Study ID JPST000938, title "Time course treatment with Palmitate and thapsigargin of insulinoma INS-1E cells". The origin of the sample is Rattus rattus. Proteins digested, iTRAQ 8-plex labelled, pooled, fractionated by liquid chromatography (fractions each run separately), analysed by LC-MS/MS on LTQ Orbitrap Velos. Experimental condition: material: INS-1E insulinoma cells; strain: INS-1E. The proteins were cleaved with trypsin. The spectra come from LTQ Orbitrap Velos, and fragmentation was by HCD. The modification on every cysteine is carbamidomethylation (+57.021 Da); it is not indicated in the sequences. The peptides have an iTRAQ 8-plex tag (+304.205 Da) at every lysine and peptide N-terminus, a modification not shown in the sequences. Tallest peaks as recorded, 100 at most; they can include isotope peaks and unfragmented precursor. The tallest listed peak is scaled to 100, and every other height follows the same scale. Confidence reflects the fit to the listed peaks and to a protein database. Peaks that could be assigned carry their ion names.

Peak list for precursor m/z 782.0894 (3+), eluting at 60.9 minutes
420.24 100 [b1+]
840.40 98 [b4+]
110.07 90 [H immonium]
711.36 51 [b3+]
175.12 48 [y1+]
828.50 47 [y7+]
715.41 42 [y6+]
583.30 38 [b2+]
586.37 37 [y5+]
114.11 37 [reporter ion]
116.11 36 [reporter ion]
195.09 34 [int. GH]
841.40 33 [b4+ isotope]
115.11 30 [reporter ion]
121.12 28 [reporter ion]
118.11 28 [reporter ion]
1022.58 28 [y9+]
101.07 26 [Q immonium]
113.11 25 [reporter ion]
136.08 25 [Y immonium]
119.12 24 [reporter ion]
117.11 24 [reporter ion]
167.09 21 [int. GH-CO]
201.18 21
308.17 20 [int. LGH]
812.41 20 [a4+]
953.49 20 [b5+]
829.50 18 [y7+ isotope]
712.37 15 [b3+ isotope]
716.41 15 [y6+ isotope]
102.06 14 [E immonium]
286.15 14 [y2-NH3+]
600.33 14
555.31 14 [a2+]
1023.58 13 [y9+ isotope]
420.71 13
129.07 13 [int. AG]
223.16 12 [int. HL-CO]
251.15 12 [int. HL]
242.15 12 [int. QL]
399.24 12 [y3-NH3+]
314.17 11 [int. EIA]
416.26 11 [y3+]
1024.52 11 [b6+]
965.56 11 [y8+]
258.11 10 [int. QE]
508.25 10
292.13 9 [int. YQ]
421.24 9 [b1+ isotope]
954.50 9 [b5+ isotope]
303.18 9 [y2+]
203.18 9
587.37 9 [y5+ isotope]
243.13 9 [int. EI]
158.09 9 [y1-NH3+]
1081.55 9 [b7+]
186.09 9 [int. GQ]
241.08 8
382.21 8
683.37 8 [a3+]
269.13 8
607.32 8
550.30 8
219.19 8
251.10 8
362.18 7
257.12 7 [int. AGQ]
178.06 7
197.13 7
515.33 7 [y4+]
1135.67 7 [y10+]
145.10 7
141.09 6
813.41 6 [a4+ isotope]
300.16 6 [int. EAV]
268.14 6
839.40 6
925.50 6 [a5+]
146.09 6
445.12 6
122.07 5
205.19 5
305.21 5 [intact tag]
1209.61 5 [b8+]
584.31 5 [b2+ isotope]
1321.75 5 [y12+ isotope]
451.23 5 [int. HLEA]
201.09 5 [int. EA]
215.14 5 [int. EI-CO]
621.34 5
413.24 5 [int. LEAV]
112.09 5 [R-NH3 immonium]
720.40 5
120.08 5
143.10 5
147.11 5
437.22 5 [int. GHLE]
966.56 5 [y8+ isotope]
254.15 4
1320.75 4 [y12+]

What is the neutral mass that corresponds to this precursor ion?
By the relation M = (m/z − 1.00728) × 3, M is 2343.246 Da.

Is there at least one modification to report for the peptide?
No, none.

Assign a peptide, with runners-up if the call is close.
DYQEIAGQLGHLEAVLQR
Reliability: 0.99

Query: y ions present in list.
y1, y2, y3, y4, y5, y6, y7, y8, y9, y10 and y12.

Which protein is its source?
PML nuclear body scaffold (Pml, F1M589, Rattus norvegicus), residues 329 to 346.

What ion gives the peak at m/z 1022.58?
m/z 1022.58, ion y9+, the last 9 residues (GHLEAVLQR), charge 1+.

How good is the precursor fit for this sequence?
m/z calculated: 782.0903. Resulting error: -1.1 ppm.